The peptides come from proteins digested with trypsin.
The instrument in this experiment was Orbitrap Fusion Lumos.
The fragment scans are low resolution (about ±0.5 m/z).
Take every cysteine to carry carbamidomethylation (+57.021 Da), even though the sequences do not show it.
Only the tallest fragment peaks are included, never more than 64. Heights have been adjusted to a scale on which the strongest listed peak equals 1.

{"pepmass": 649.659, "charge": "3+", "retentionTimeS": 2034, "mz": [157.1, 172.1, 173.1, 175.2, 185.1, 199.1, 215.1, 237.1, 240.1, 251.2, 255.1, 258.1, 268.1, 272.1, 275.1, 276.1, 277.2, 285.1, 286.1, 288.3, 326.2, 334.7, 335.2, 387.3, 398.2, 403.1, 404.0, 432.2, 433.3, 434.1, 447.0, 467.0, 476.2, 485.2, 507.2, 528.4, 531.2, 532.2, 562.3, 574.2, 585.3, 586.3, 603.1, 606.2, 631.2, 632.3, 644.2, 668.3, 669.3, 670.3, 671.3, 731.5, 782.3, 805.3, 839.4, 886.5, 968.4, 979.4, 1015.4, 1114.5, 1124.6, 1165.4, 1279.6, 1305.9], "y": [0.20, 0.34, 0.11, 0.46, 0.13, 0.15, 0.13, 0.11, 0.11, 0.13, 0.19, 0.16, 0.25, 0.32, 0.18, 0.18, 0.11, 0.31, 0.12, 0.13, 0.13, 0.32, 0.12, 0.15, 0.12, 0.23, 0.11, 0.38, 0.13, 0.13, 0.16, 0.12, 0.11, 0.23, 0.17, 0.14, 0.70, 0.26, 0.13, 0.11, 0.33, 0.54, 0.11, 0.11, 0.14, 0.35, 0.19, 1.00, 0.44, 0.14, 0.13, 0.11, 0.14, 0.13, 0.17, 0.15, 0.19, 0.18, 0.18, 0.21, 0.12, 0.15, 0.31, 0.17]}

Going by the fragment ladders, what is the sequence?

For precursor m/z 649.659 and charge 3+: neutral mass 1945.955 Da.

The y ions, taken from the C-terminus, build up from water plus a proton (19.018):
y1 175.2: +156.2 = R
y2 272.1: +96.9 = P
y3 432.2: +160.1 = C(+57.02)
y4 531.2: +99.0 = V
y5 668.3: +137.1 = H
y6 805.3: +137.0 = H
y8 979.4: +174.1 = possibly S + S
y 1165.4: +186.0 = perhaps W, or A + D, or E + G, or S + V (order unknown)
MH+ exceeds the last y ion by 781.6, corresponding to residues left unassigned

The b series is read from the N-terminus and starts from a proton (1.007):
b2 285.1: +284.1 = perhaps F + H, or H + M(+15.99), or K/Q + R (order unknown)
b3 398.2: +113.1 = L/I
b4 485.2: +87.0 = S
b 782.3: +297.1 = perhaps C(+57.02) + H (order unknown)
b 839.4: +57.1 = G
b 968.4: +129.0 = E
b 1279.6: +311.2 = residues left unassigned

Putting the steps together: [284.1 Da]LS[297.1 Da]GE[174.1 Da]HHVCPR. This is not a full sequence. L stands for leucine or isoleucine, which have the same mass.

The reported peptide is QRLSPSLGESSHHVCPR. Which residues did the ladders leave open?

284.1 Da is QR, whose residues add up to 284.160.
297.1 Da is PSL, whose residues add up to 297.169.
174.1 Da is SS, whose residues add up to 174.064.
Total: 1945.954 Da calculated, 1945.955 Da from the precursor.

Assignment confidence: very strong
Ion assignments: {"y5": 668.3, "y4": 531.2, "y1": 175.2, "y3": 432.2, "y5 2+": 334.7, "y2": 272.1, "b12": 1279.6, "b2": 285.1, "y4 isotope": 532.2, "b2-NH3": 268.1, "b4": 485.2, "y6 2+": 403.1, "y1-H2O": 157.1, "y2-NH3": 255.1, "b9": 968.4, "y8": 979.4, "b8": 839.4, "y10": 1165.4, "b7": 782.3, "b10 2+": 528.4, "y6": 805.3, "y3 isotope": 433.3, "b3": 398.2, "y10-H2O 2+": 574.2}